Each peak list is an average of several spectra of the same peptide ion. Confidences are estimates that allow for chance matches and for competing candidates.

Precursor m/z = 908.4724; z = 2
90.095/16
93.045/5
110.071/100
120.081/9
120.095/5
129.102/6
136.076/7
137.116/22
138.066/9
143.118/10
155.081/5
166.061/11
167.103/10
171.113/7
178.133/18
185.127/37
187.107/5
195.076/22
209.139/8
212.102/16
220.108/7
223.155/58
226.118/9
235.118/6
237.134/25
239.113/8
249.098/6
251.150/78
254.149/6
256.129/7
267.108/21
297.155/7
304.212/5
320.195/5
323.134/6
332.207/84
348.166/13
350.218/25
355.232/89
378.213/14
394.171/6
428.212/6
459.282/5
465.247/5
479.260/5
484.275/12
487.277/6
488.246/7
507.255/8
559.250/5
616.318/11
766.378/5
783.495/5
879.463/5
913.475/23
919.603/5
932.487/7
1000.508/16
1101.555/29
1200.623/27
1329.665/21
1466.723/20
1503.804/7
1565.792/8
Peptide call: HLVHEVTSPQAFDGLR(+10)
Confidence in the match: high, 99%
PTMs: a heavy SILAC label on R16; Formula: C74[13C]6H124N20[15N]4O24; From protein: 3-isopropylmalate dehydratase large subunit (leuC, P0A6A6); Species: Escherichia coli
Annotation: 110.071 imm. H, 355.232 y3, 332.207 b3-H2O, 251.150 b2, 223.155 a2, 185.127 y1, 1101.555 y10, 1200.623 y11, 350.218 b3, 237.134 int VH, 913.475 y8, 1329.665 y12, 267.108 int HE, 1466.723 y13, 616.318 b5, 143.118 int GL-CO, 120.081 imm. F, 226.118 int PQ, 1565.792 y14, 209.139 int VH-CO, 239.113 int HE-CO, 297.155 int PQA, 171.113 int GL, 249.098 int HE-H2O, 487.277 b4, 479.260 int LVHE, 559.250 int PQAFD, 459.282 a4, 465.247 int VHEV

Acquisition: Derived from Escherichia coli. Fragmentation technique: HCD.